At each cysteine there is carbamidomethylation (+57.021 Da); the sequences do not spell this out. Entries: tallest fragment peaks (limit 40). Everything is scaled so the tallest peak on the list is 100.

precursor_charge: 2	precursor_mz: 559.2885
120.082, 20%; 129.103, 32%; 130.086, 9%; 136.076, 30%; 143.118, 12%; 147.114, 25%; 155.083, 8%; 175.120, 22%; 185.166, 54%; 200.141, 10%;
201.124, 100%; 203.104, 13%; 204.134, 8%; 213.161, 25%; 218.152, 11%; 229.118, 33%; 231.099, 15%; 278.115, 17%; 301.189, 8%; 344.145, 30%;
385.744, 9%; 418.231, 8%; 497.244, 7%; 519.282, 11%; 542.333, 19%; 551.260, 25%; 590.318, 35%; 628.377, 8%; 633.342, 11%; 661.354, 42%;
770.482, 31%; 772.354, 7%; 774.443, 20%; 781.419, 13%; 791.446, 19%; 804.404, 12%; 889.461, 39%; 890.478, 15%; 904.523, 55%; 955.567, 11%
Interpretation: DLDLAATAEAK
Probability correct: 99%
Modified residues: none
Chemical formula: C47H80N12O19
Theoretical neutral mass: 1116.5663 Da
Fragment annotation:
y1-H2O: 129.10
y1-NH3: 130.09
y1: 147.11
y2-H2O: 200.14
a2: 201.12
y2: 218.15
b2: 229.12
b3: 344.15
y4: 418.23
y5: 519.28
y6: 590.32
y7: 661.35
y8: 774.44
y9: 889.46

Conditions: The proteins were cleaved with trypsin. MS2 spectra: HCD, acquired on LTQ Orbitrap Elite.